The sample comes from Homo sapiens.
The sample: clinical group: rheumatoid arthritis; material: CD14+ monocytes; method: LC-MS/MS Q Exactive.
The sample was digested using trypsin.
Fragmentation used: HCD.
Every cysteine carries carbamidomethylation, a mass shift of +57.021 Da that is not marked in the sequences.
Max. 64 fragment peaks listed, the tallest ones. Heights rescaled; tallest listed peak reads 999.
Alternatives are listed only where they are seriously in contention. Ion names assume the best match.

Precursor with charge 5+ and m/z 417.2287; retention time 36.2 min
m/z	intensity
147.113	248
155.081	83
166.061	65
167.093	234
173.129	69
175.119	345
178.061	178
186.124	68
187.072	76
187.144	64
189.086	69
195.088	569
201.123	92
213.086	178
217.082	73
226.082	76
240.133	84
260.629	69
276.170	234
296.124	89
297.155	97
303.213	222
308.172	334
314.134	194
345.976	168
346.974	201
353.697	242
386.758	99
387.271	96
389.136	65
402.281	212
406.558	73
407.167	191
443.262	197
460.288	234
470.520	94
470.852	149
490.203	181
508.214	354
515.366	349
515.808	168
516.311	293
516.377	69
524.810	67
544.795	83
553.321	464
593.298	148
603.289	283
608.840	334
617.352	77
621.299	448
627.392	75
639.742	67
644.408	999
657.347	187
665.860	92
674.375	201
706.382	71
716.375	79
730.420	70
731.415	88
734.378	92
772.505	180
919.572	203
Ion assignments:
ion	m/z
y1	147.113
internal GH-28	167.093
internal GE	187.072
internal DT-28	189.086
internal GH	195.088
internal PD	213.086
internal DT	217.082
b5(2+)	260.629
internal FK	276.170
internal PDT-18	296.124
y2	303.213
b3	308.172
internal PDT	314.134
y6(2+)	386.758
y3	402.281
internal GHPD	407.167
y7(2+)	460.288
y4	515.366
y8-18(2+)	515.808
y8-18(2+)+i	516.311
y8(2+)	524.810
y9(2+)	553.321
b6-18	603.289
y10-17(2+)	608.840
y10(2+)	617.352
b6	621.299
y5	644.408
y11-17(2+)	665.860
y11(2+)	674.375
b7-18	716.375
b7	734.378
y6	772.505
y7	919.572
Leading candidate: LGHPDTLNQGEFKELVRK picked at isotope +1, probability 90%
Elemental formula: C92H149N27O28 | Theoretical neutral mass: 2080.1065 Da | Intensity explained: 66% | From protein: Protein S100-A9 (S100A9, P06702) | Protein's organism: Homo sapiens | Order not shown by the fragments: L1-H3, P4-D5